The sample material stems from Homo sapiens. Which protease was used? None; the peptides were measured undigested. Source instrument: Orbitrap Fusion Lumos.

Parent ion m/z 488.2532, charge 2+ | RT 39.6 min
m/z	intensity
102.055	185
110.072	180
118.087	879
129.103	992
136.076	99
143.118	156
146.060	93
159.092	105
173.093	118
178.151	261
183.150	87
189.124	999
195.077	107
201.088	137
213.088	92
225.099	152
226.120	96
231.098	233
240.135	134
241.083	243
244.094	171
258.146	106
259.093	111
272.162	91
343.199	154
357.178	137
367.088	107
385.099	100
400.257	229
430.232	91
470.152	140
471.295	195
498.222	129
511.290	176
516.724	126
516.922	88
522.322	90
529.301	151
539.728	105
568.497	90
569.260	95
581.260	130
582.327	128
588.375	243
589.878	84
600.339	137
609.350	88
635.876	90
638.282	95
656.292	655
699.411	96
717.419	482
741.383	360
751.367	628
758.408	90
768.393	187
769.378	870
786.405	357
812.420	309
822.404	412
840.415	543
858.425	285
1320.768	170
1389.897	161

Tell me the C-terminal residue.
It is valine (V).

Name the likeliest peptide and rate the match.
1. EEEKTGLAV (0.95)

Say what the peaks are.
  102.06 a(1)
  118.09 y(1)
  189.12 y(2)
  231.10 a(2)
  240.14 EK-18 internal
  241.08 b(2)-18
  258.15 EK internal
  259.09 b(2)
  272.16 TGL internal
  343.20 TGLA internal
  400.26 KTGL internal
  498.22 b(4)-18
  588.38 y(6)
  656.29 b(6)-18
  699.41 y(7)-18
  717.42 y(7)
  769.38 b(7)-18
  840.42 b(8)-18
  858.43 b(8)

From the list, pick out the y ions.
y1, y2, y6 and y7.

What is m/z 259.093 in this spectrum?
m/z 259.093 is due to b(2), that is, the first 2 residues (EE), charge 1+.

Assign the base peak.
The signal at m/z 189.124 corresponds to y(2), namely the last 2 residues (AV), charge 1+.

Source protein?
Treacle protein (TCOF1, Q13428), residues 702 to 710.